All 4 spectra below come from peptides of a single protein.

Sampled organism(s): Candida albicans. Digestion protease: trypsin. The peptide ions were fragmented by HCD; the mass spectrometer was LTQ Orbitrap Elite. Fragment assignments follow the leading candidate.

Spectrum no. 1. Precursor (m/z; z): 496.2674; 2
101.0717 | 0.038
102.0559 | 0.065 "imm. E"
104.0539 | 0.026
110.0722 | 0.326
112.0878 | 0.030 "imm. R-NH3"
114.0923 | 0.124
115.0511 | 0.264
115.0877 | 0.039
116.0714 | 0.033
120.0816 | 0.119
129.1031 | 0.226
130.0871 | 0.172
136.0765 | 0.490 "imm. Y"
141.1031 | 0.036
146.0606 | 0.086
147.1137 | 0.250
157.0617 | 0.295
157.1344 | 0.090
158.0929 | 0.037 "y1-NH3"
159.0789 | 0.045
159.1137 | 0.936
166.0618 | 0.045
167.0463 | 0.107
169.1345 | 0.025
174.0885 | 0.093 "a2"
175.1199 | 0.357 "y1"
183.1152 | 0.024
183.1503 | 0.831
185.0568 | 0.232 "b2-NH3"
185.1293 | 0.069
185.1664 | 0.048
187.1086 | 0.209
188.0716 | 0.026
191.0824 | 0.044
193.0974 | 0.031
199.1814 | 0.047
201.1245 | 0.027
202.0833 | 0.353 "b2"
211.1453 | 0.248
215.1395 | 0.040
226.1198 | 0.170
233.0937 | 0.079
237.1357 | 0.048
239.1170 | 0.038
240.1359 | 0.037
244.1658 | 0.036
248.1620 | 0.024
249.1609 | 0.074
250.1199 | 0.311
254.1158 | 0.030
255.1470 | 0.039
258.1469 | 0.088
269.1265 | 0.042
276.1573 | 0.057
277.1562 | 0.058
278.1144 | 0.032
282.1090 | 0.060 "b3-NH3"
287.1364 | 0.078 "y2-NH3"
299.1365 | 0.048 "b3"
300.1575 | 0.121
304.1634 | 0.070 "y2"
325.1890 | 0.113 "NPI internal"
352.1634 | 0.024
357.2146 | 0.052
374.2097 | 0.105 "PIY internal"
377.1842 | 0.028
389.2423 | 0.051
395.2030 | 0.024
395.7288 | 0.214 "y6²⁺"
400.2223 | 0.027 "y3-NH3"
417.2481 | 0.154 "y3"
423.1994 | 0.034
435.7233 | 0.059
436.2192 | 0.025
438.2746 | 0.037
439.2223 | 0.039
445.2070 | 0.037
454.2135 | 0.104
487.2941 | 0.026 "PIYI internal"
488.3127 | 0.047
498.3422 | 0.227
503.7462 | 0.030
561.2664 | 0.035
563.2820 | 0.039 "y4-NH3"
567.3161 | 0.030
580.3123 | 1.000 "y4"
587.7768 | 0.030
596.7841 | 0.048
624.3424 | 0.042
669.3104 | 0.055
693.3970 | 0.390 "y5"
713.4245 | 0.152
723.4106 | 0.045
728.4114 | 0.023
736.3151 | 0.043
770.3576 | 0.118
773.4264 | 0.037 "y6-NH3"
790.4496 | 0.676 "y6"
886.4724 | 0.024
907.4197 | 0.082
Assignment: SNPIYIER - 0.99

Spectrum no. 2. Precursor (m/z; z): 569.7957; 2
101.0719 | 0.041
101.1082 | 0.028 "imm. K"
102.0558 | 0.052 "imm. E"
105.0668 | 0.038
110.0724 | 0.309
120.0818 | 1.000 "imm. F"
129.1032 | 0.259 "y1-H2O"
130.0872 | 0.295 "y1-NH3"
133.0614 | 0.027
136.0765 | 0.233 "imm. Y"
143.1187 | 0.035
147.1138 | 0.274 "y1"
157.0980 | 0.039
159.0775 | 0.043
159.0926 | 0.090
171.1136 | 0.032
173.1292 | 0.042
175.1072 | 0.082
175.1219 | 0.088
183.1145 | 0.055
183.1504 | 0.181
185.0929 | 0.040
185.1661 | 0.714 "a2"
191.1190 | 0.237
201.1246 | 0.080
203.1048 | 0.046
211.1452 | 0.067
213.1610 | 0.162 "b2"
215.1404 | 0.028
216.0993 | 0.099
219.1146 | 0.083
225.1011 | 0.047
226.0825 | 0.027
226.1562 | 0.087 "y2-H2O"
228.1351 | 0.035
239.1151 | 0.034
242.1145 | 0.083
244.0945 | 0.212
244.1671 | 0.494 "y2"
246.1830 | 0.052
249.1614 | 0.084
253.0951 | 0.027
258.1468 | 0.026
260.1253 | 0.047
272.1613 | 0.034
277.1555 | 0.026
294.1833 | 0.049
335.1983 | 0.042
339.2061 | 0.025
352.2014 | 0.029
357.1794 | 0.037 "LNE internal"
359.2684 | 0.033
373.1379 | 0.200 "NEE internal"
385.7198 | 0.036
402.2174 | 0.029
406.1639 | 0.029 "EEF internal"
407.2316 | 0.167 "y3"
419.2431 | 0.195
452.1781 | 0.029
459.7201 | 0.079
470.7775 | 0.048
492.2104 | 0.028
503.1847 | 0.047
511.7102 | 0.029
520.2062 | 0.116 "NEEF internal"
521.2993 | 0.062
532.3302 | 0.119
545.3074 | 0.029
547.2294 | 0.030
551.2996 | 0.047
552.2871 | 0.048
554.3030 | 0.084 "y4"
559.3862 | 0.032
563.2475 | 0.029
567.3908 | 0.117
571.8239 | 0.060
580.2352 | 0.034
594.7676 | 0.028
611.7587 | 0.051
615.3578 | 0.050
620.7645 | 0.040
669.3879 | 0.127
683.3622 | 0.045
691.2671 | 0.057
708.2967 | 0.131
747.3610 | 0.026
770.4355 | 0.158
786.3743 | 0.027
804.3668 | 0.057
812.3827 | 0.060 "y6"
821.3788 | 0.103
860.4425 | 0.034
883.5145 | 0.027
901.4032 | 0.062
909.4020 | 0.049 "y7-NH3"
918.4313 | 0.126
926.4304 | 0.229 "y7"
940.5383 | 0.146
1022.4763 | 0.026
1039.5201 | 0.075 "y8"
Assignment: VLNEEFYPK - 0.99

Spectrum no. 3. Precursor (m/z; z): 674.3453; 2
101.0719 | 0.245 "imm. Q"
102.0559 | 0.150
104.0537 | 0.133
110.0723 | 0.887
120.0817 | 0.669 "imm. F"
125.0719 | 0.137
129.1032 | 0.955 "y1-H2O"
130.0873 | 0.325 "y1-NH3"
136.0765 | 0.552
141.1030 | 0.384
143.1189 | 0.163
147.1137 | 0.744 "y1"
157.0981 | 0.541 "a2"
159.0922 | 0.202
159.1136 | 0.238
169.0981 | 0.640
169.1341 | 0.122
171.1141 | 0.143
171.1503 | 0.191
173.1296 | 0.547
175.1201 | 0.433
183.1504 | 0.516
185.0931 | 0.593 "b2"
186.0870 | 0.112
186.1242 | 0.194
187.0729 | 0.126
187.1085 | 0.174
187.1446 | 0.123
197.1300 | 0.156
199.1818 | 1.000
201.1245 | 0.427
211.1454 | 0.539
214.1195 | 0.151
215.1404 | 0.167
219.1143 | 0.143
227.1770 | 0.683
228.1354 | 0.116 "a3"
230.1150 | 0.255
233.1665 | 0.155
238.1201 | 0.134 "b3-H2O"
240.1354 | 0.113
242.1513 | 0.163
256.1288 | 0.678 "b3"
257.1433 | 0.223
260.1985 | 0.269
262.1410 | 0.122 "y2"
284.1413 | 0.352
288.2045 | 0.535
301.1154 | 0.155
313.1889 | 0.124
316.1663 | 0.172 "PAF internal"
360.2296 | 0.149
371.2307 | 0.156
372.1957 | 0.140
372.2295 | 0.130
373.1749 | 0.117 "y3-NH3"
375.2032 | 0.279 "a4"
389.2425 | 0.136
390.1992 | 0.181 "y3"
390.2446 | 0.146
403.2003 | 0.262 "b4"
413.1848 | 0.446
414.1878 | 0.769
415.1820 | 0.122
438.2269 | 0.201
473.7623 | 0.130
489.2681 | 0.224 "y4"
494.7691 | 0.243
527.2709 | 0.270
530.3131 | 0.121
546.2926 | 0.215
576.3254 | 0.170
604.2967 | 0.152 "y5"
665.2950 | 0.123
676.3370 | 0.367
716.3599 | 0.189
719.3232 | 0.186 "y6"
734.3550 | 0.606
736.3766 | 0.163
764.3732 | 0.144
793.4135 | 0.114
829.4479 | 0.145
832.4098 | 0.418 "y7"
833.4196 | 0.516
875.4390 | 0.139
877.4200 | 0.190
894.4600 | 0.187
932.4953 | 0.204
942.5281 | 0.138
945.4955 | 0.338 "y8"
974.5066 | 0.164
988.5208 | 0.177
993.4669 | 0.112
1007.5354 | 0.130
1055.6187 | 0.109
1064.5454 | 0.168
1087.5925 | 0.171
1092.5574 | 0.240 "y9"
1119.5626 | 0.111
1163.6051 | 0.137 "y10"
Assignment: SPAFILDDVQDK - 0.99

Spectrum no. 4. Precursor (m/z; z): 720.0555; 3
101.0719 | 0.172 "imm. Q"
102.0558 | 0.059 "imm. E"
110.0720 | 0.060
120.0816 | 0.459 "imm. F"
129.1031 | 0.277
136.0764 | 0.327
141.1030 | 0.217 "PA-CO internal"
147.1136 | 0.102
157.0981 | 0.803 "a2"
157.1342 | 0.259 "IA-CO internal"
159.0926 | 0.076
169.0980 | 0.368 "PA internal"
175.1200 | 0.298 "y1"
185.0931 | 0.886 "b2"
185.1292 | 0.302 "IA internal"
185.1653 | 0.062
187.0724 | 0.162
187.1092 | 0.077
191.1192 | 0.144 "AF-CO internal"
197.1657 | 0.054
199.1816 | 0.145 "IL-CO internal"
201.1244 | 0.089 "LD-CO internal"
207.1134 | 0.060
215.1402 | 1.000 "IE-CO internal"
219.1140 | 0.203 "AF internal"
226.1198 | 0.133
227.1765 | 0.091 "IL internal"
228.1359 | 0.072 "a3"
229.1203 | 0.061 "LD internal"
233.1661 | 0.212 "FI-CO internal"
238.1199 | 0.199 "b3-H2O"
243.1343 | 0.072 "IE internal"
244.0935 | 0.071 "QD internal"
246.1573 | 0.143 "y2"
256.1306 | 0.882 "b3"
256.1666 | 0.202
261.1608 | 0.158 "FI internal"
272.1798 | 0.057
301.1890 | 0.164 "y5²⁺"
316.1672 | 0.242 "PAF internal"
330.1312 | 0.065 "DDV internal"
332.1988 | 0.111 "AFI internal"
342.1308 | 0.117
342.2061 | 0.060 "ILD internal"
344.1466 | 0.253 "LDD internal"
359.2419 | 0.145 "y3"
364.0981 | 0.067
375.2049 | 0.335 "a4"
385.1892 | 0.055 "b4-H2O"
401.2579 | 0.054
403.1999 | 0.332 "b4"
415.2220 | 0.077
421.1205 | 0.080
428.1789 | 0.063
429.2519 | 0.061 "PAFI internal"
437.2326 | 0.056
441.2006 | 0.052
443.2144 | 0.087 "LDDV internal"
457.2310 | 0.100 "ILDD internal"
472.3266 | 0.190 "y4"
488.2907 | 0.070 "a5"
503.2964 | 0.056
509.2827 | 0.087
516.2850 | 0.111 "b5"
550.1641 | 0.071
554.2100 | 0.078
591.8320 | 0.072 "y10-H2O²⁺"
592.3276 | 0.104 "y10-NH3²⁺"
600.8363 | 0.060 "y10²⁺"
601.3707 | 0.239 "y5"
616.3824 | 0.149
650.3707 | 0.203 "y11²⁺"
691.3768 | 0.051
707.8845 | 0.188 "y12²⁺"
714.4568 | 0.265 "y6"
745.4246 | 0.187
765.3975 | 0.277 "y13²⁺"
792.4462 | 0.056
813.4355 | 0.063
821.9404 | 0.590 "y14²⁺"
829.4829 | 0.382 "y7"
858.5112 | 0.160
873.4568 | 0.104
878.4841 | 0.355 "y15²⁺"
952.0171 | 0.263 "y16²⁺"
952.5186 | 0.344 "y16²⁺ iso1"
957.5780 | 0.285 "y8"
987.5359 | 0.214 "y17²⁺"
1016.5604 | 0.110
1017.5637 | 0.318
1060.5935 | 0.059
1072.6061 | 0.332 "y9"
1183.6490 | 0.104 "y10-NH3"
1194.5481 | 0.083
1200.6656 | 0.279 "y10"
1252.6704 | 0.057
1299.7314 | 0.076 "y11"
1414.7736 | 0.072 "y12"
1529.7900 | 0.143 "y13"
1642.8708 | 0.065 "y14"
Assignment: SPAFILDDVQDKDIEIIAR - 0.99

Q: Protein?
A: Aldehyde dehydrogenase (CAALFM_C100410CA, A0A1D8PC76).

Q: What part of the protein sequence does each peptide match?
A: SNPIYIER (121-128), SPAFILDDVQDK (241-252), SPAFILDDVQDKDIEIIAR (241-259), VLNEEFYPK (296-304).

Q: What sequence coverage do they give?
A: The peptides cover 36 of the 542 residues, i.e. 7%.